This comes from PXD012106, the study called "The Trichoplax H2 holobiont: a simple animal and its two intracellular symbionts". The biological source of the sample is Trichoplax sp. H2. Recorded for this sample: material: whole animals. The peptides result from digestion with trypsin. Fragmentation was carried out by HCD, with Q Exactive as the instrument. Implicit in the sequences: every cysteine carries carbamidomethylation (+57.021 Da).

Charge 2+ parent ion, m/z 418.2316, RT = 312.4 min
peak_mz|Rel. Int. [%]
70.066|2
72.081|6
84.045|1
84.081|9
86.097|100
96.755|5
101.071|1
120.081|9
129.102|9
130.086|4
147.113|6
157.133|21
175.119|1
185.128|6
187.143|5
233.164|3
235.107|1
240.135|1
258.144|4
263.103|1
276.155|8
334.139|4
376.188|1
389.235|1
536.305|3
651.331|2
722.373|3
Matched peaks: 86.097 (immonium L/I), 157.133 (a2), 129.102 (y1-H2O), 84.081 (immonium K-NH3), 120.081 (immonium F), 276.155 (y2), 185.128 (b2), 147.113 (y1), 334.139 (int(ADF)), 258.144 (y2-H2O), 130.086 (y1-NH3), 536.305 (y4), 722.373 (y6), 651.331 (y5), 263.103 (int(DF)), 376.188 (int(DFI)), 389.235 (y3), 235.107 (int(DF-CO)), 84.045 (immonium E-H2O)
Best match: LADFIEK (confidence 99%)
Modifications: none | Calculated monoisotopic mass: 834.4487 Da | Precursor error: -0.1 ppm | Residues whose order the peaks leave open: none